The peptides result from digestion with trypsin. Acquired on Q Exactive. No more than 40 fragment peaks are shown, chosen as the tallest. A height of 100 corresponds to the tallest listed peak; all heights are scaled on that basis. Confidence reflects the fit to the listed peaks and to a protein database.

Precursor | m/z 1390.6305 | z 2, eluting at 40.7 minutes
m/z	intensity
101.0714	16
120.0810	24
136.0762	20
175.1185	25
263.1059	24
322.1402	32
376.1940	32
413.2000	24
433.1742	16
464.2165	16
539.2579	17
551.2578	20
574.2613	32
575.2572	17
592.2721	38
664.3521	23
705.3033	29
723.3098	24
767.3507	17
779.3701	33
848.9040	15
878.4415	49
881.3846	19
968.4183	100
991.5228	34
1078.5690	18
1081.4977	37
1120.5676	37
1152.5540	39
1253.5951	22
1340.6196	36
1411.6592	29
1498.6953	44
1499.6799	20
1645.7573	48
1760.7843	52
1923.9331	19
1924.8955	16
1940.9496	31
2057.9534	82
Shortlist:
1. AAQTGYMPTVDFSASTAISNNNYGGSR [secure, 99%]
Modifications: none | Molecular formula: C117H178N34O43S | Monoisotopic mass: 2779.2508 Da | Mass error: -1.6 ppm | Residues the ladder does not order: A1-Y6, P8-V10, T16-A17, G24-S26
Fragment ions: imm. Q = 101.07, imm. F = 120.08, imm. Y = 136.08, y1 = 175.12, internal TGY = 322.14, y4 = 376.19, internal PTVD = 413.20, y5 = 539.26, b6-H2O = 574.26, b6 = 592.27, b7-H2O = 705.30, b7 = 723.31, y7 = 767.35, y8 = 881.38, y9 = 968.42, y10 = 1081.50, y12 = 1253.60, y13 = 1340.62, y14 = 1411.66, y15 = 1498.70, y16 = 1645.76, y17 = 1760.78, y20 = 2057.95